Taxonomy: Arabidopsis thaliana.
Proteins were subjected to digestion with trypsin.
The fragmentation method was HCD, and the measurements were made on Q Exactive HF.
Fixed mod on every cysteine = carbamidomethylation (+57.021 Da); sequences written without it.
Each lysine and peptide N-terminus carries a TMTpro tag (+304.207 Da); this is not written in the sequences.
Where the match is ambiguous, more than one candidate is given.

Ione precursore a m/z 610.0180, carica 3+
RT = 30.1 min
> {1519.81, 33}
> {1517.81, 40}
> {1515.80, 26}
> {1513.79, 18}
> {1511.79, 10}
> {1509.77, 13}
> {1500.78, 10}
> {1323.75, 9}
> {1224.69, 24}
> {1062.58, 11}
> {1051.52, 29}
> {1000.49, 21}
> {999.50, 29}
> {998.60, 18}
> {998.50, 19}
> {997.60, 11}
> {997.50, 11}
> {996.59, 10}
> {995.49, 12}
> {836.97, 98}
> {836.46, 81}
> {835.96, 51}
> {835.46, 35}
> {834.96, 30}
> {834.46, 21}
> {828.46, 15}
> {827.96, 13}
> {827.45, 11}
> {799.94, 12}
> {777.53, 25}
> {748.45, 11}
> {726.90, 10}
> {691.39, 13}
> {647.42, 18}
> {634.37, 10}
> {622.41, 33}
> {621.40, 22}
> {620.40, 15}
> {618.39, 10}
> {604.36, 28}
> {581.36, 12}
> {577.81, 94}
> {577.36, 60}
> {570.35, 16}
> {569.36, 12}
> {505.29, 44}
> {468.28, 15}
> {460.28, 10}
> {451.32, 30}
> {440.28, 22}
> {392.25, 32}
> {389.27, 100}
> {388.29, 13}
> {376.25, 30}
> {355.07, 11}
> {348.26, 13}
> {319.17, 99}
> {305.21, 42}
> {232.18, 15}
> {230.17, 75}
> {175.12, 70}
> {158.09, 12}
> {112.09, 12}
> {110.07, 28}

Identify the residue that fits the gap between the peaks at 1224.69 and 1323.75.
The difference is 99.06, which corresponds to valine (V), residue mass 99.07.

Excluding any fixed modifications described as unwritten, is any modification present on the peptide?
None to report.

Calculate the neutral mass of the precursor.
1827.032 Da, found by subtracting 1.00728 from the m/z and multiplying the difference by 3.

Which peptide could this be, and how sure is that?
AEVSSGTDIGKR (prob. 0.99)

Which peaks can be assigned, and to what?
389.27,y4^2
175.12,y1
505.29,b2
305.21,tag ion
376.25,b1
1051.52,b8
604.36,b3
777.53,y4
1224.69,y9
647.42,y3-17
691.39,b4
348.26,a1
112.09,R-17 immonium
158.09,y1-17
726.90,y11^2
1323.75,y10

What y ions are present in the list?
y1, y4, y9, y10 and y11.

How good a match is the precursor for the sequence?
Computed m/z 610.0189, giving -1.4 ppm error.